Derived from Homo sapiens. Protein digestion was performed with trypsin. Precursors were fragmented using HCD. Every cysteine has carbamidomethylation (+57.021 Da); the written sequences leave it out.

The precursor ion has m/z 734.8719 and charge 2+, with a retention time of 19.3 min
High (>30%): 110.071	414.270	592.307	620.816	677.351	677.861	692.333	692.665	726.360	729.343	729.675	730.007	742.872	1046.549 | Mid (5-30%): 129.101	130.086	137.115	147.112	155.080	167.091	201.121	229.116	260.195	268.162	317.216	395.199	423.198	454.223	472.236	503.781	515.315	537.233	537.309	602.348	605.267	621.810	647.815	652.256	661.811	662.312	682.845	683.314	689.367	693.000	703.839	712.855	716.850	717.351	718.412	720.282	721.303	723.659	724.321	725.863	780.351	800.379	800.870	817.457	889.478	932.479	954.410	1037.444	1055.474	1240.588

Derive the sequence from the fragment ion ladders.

The neutral mass calculated from the precursor m/z 734.8719 and charge 2+ is 1467.729 Da.

y series (read from the C-terminus; start 19.018, water plus a proton):
y1 147.112: +128.094 = K
y2 260.195: +113.083 = L/I
y3 317.216: +57.021 = G
y4 414.270: +97.054 = P
y5 515.315: +101.045 = T
y6 602.348: +87.033 = S
y7 689.367: +87.019 = S
y8 817.457: +128.090 = K
y9 932.479: +115.022 = D
Final y -> MH+: 536.26 = a gap of unknown composition

The b series goes from the N-terminus, and its starting value is a proton (1.007):
b2 229.116: +228.109 = a gap, perhaps D + L/I, or E + V, or M + P
b4 423.198: +194.082 = a gap, perhaps G + H
b5 537.233: +114.035 = N
b6 652.256: +115.023 = D
b7 780.351: +128.095 = K
b9 954.410: +174.059 = a gap consistent with S + S
b10 1055.474: +101.064 = T

Combined: {228.109}{194.082}NDKSSTPGLK. These steps give only the mass of each gap. L is written for L/I.

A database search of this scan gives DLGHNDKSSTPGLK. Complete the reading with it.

228.109 = DL (calculated 228.111)
194.082 = GH (calculated 194.080)
The whole peptide comes to 1467.732 Da, against 1467.729 measured.

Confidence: 0.99
Fragment annotation: 110.071 imm. H, 129.101 y1-H2O, 130.086 y1-NH3, 147.112 y1, 155.080 PG internal, 201.121 a2, 229.116 b2, 260.195 y2, 268.162 PGL internal, 317.216 y3, 395.199 a4, 414.270 y4, 423.198 b4, 515.315 y5, 537.233 b5, 592.307 y11^2, 602.348 y6, 605.267 b12^2, 620.816 y12^2, 652.256 b6, 661.811 b13^2, 677.351 y13^2, 689.367 y7, 725.863 prec-H2O^2, 726.360 prec-NH3^2, 780.351 b7, 817.457 y8, 932.479 y9, 954.410 b9, 1037.444 b10-H2O, 1046.549 y10, 1055.474 b10